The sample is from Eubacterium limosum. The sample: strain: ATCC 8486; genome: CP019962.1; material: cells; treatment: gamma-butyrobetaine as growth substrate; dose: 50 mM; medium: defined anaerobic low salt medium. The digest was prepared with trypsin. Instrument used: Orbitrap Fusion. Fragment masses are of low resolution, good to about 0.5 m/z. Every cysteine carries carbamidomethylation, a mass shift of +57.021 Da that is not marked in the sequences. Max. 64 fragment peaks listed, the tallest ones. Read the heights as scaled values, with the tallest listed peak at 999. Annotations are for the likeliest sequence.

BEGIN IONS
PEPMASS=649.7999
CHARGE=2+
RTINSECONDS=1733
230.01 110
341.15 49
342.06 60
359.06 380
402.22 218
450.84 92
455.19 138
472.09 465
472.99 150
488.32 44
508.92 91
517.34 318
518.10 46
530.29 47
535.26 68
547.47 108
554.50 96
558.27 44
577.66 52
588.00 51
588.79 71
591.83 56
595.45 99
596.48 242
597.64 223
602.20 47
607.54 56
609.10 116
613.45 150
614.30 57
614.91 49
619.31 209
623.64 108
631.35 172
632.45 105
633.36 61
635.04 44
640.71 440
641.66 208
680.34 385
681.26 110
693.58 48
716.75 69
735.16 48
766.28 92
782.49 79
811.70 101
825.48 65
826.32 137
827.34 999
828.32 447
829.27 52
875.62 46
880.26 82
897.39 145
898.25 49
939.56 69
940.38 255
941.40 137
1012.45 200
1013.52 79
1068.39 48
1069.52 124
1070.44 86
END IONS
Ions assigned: 402.22 y4 | 517.34 y5 +D | 680.34 y6 +Y | 827.34 y7 +F | 940.38 y8 +I | 1069.52 y9 +E | 535.26 y9++ | 230.01 b2 +DN | 359.06 b3 +E | 472.09 b4 +I | 619.31 b5 +F | 897.39 b7 +YD | 341.15 b3-H2O | 342.06 b3-NH3 | 455.19 b4-NH3 | 602.20 b5-NH3 | 880.26 b7-NH3 | 640.71 prec-H2O++ | 472.99 b4 13C | 681.26 y6 13C | 828.32 y7 13C | 898.25 b7 13C | 941.40 y8 13C | 1070.44 y9 13C
Leading candidate: DNEIFYDPTGK 0.99
Molecular formula: C58H83N13O21; Calculated mass: 1297.5826 Da; Mass error: +2.0 ppm; Matched intensity: 60%; Bond coverage: 6 of 10; Precursor neutral mass: 1297.585 Da